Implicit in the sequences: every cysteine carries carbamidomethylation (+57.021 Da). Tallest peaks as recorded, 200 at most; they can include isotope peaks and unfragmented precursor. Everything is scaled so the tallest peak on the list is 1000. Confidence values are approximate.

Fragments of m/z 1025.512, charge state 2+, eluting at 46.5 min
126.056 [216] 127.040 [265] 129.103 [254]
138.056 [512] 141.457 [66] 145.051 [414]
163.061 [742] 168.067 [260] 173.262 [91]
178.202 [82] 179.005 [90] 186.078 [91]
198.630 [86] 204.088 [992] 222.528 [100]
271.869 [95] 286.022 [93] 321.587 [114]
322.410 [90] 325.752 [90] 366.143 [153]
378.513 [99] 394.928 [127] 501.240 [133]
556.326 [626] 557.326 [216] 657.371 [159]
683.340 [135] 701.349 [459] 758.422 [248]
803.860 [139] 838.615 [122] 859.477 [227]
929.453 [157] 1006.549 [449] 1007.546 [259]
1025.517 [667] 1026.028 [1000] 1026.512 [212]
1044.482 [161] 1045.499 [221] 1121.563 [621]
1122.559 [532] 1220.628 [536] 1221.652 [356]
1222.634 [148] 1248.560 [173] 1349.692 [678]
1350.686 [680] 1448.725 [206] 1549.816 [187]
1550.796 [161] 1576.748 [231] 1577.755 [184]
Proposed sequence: KNEETVEVN[Deamidated]FTTTPLGNR
Conf.: 99%
Modifications: deamidation on N9; Chemical formula: C87H140N24O33; Monoisotopic mass: 2049.0015 Da; Share of listed intensity explained: 48%; Cleavages seen: 10 of 17; From protein: Interleukin-17 receptor B (IL17RB, Q9NRM6); Location: 189-206; Taxon: Homo sapiens; Precursor neutral mass: 2049.009 Da; Order not fixed by the main ion series: K1-E4, P14-R18
Peak assignments:
y5	556.326
y6	657.371
y7	758.422
y8	859.477
y9	1006.549
y10	1121.563
y11	1220.628
y12	1349.692
y13	1448.725
y14	1549.816
b4	501.240
b6	701.349
b8	929.453
b9	1044.482
b6-18	683.340
p^2	1025.517
y5 13C	557.326
y9 13C	1007.546
y10 13C	1122.559
y12 13C	1350.686

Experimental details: The sample material stems from Homo sapiens. The protease here was trypsin. How were the ions fragmented? By HCD.